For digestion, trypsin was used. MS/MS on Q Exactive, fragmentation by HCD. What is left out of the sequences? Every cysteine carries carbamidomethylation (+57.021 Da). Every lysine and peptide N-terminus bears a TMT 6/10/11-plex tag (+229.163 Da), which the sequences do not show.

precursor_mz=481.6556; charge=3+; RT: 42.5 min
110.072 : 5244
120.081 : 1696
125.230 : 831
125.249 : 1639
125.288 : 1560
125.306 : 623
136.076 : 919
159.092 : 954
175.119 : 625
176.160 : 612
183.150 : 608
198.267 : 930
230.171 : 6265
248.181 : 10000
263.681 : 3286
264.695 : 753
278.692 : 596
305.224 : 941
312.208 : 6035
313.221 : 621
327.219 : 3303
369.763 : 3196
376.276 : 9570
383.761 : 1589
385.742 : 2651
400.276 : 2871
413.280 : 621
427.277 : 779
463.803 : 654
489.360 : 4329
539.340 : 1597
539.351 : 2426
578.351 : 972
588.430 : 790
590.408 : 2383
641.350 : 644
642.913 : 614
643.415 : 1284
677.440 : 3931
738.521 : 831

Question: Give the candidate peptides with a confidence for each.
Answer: RGLPISTIK (confidence 99%)

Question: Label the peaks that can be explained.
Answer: {"y1": 376.28, "y2": 489.36, "y3": 590.41, "y4": 677.44, "b3²⁺": 278.69, "b4²⁺": 327.22, "b5²⁺": 383.76, "b6²⁺": 427.28, "b3-NH3": 539.35, "tag ion": 230.17}

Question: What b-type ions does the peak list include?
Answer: b3, b4, b5 and b6.

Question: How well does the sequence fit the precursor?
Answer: The m/z calculates to 481.6535, so the error is +4.4 ppm.